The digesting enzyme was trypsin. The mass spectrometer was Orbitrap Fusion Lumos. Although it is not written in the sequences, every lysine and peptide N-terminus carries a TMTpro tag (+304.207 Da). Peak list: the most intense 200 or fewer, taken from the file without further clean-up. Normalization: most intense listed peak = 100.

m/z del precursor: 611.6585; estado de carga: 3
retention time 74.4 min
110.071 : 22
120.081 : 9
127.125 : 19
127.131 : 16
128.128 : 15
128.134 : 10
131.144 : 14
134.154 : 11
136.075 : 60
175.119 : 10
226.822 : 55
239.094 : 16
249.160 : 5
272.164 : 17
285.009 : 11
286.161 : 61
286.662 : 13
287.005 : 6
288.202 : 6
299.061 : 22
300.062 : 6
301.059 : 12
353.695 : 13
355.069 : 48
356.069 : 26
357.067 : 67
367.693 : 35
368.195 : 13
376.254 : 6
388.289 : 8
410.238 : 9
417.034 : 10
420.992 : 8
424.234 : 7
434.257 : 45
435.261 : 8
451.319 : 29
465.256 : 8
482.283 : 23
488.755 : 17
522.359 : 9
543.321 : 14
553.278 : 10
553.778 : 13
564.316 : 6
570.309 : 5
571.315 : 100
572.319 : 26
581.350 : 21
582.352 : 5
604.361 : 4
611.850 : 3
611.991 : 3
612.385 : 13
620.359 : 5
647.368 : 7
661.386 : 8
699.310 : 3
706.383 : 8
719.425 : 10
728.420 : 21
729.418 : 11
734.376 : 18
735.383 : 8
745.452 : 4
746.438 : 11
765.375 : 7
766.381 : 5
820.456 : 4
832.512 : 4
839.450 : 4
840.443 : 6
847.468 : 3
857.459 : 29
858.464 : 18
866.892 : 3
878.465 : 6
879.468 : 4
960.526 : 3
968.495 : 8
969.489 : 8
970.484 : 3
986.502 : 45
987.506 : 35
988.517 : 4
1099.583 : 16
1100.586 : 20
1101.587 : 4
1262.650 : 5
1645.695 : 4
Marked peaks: 110.071 imm H, 120.081 imm F, 127.125 reporter, 127.131 reporter, 128.128 reporter, 128.134 reporter, 131.144 reporter, 134.154 reporter, 136.075 imm Y, 175.119 y1, 286.161 b2²⁺, 286.662 b2²⁺ 13C, 288.202 y2, 367.693 b3²⁺, 368.195 b3²⁺ 13C, 424.234 b4²⁺, 434.257 b1, 435.261 b1 13C, 465.256 y4-NH3, 482.283 y4, 488.755 b5²⁺, 543.321 a2, 553.278 b6²⁺, 553.778 b6²⁺ 13C, 571.315 b2, 572.319 b2 13C, 581.350 y5, 582.352 y5 13C, 706.383 a3, 728.420 y6, 729.418 y6 13C, 734.376 b3, 735.383 b3 13C, 839.450 y7-H2O, 847.468 b4, 857.459 y7, 858.464 y7 13C, 968.495 y8-H2O, 986.502 y8, 987.506 y8 13C, 988.517 y8 13C2, 1099.583 y9, 1100.586 y9 13C, 1101.587 y9 13C2, 1262.650 y10
Hits:
#1 EHYIEEFVGHLR, probability 0.99
Theoretical neutral mass: 1831.9542 Da
Precursor error: -0.3 ppm
Bond coverage: 10 of 11
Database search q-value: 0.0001
Order not shown by the fragments: G9-H10